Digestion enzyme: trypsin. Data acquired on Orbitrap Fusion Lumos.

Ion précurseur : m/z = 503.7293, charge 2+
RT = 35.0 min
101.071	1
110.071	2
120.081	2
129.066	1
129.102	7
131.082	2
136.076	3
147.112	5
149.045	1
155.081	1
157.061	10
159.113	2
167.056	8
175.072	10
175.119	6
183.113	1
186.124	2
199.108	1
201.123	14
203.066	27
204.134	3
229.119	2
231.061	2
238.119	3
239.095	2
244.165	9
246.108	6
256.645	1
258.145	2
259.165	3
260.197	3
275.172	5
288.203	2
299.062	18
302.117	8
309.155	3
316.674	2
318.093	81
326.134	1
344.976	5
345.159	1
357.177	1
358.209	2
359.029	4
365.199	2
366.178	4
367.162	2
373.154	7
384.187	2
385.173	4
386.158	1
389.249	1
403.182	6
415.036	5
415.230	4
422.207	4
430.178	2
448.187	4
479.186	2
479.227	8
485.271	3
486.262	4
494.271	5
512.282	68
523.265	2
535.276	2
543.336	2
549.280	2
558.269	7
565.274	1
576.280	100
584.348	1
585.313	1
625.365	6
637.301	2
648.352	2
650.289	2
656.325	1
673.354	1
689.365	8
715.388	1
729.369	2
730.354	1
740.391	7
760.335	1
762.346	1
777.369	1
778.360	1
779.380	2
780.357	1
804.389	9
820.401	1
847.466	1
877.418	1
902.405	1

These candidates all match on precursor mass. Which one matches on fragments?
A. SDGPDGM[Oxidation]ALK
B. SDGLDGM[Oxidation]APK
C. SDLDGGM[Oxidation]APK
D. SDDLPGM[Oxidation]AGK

D (SDDLPGM[Oxidation]AGK). Compare the matched b and y ions: 4 for A, 4 for B, 5 for C and 10 for D.

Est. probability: 99%
Annotation: [(576.280, "y6"), (318.093, "b3"), (512.282, "y6-CH4SO"), (203.066, "b2"), (201.123, "int DL-CO"), (175.072, "a2"), (804.389, "y8"), (479.227, "y5"), (689.365, "y7"), (302.117, "int PGM[Oxidation]"), (740.391, "y8-CH4SO"), (129.102, "y1-H2O"), (373.154, "int PGM[Oxidation]A"), (625.365, "y7-CH4SO"), (147.112, "y1"), (275.172, "y3"), (415.230, "y5-CH4SO"), (422.207, "y4"), (204.134, "y2"), (430.178, "int PGM[Oxidation]AG"), (229.119, "int DL"), (258.145, "y3-NH3"), (231.061, "int DD"), (358.209, "y4-CH4SO"), (186.124, "y2-H2O"), (155.081, "int PG"), (101.071, "int AG-CO"), (129.066, "int AG")]